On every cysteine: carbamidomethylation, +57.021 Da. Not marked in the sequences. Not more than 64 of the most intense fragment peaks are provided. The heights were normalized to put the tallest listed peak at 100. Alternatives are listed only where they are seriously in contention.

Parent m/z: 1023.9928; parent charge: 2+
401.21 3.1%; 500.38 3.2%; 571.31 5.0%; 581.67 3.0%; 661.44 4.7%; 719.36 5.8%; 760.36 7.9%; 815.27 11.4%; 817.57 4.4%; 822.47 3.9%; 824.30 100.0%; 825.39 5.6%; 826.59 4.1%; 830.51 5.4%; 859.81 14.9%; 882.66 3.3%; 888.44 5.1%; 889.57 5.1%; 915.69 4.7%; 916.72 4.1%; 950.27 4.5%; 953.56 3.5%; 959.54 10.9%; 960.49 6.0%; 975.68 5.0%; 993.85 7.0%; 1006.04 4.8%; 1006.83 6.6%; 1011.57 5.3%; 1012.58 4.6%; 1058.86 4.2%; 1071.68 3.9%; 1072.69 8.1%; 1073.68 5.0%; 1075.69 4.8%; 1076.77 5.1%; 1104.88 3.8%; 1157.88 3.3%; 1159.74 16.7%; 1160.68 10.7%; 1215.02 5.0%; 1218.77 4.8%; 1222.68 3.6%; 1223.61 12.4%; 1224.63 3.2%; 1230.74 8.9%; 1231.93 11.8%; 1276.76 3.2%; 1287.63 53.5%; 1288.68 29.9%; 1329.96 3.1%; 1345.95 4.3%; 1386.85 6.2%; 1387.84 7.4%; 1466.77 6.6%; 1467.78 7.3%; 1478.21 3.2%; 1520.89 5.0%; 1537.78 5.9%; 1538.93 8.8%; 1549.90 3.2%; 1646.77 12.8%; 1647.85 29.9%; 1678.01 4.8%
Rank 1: TDLAPYVGASLEQMAEDTK[Label:13C(6)15N(2)]
Match probability: 99%
Competing matches: none found
Modifications: a heavy SILAC label on K19
Formula: C81[13C]6H139N19[15N]2O33S
Calculated monoisotopic mass: 2045.9707 Da
Share of listed intensity explained: 60%
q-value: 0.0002
Source protein: Urease accessory protein UreG (ureG, A6QJD3)
Protein positions: 150-168
Organism: Staphylococcus aureus
Fragment annotation: y4 (500.38); y5 (571.31); y7 (830.51); y8 (959.54); y9 (1072.69); y10 (1159.74); y11 (1230.74); y12 (1287.63); y13 (1386.85); y14 (1549.90); y15 (1646.77); y15^2+ (824.30); y16^2+ (859.81); b4 (401.21); b6 (661.44); b7 (760.36); b8 (817.57); b9 (888.44); b10 (975.68); b13 (1345.95); y15-H2O^2+ (815.27); y8 M+1 (960.49); y9 M+1 (1073.68); y10 M+1 (1160.68); y12 M+1 (1288.68)

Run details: The sample originates from Staphylococcus aureus subsp. aureus str. Newman. Recorded for this sample: strain: Newman; material: cells; medium: chemically defined medium without methionine; treatment: methionine addition after methionine deprivation; dose: 10 mM methionine. Digest: trypsin. Fragment tolerance: 0.5 m/z.